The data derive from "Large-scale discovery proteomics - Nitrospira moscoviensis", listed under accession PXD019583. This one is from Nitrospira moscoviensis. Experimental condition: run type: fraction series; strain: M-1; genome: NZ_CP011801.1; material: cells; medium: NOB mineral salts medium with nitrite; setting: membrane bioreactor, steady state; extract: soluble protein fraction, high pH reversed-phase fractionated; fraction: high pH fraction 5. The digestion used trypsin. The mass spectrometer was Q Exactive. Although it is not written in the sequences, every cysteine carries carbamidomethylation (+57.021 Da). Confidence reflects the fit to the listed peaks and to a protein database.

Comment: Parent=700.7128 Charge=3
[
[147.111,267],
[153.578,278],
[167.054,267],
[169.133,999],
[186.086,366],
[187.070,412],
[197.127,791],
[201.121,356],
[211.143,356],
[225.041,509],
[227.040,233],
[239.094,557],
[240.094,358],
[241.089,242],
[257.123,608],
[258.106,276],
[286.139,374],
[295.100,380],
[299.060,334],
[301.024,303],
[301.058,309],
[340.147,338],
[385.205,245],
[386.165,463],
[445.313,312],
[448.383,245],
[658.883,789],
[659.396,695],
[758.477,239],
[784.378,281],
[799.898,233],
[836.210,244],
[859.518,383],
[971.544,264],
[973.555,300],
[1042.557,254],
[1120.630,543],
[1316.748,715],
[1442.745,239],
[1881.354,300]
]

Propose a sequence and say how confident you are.
AGQEVEGIPVFNTVVDAVKK - 0.99

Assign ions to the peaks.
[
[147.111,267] y1,
[153.578,278] unassigned,
[167.054,267] unassigned,
[169.133,999] unassigned,
[186.086,366] unassigned,
[187.070,412] unassigned,
[197.127,791] unassigned,
[201.121,356] unassigned,
[211.143,356] unassigned,
[225.041,509] unassigned,
[227.040,233] unassigned,
[239.094,557] unassigned,
[240.094,358] b3-NH3,
[241.089,242] unassigned,
[257.123,608] b3,
[258.106,276] unassigned,
[286.139,374] internal VEG,
[295.100,380] unassigned,
[299.060,334] unassigned,
[301.024,303] unassigned,
[301.058,309] unassigned,
[340.147,338] unassigned,
[385.205,245] internal VVDA,
[386.165,463] b4,
[445.313,312] y4,
[448.383,245] unassigned,
[658.883,789] y12++,
[659.396,695] y6,
[758.477,239] y7,
[784.378,281] b8,
[799.898,233] unassigned,
[836.210,244] unassigned,
[859.518,383] y8,
[971.544,264] unassigned,
[973.555,300] y9,
[1042.557,254] unassigned,
[1120.630,543] y10,
[1316.748,715] y12,
[1442.745,239] unassigned,
[1881.354,300] unassigned
]